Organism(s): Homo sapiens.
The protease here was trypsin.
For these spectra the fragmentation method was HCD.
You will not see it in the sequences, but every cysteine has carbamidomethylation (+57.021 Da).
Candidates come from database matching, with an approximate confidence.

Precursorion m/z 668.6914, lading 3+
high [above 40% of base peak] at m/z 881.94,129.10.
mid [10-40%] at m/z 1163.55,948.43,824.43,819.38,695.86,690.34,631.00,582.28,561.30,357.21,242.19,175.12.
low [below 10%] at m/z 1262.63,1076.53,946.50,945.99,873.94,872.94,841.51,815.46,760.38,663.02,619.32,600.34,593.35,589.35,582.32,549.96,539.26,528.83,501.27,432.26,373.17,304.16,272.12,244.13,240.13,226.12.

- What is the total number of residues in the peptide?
  Length: 16 residues.

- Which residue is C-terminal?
  Arginine, symbol R.

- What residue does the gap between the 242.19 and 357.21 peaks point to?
  Measured gap 115.02 versus residue mass 115.03: a match to aspartate (D).

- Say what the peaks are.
  175.12 y1, 304.16 y2, 432.26 y3, 561.30 y4, 690.34 y5, 819.38 y6, 948.43 y7, 1076.53 y8, 1163.55 y9, 582.28 y9++, 1262.63 y10, 695.86 y11++, 760.38 y12++, 824.43 y13++, 549.96 y13+++, 881.94 y14++, 945.99 y15++, 631.00 y15+++, 242.19 b2, 357.21 b3, 841.51 b7, 528.83 b9++, 593.35 b10++, 872.94 y14-H2O++, 663.02 p-NH3+++, 244.13 internal KD, 373.17 internal DKE, 501.27 internal KDKE

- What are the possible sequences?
  LKDKEKVSKEEEEKER
Match probability: 0.99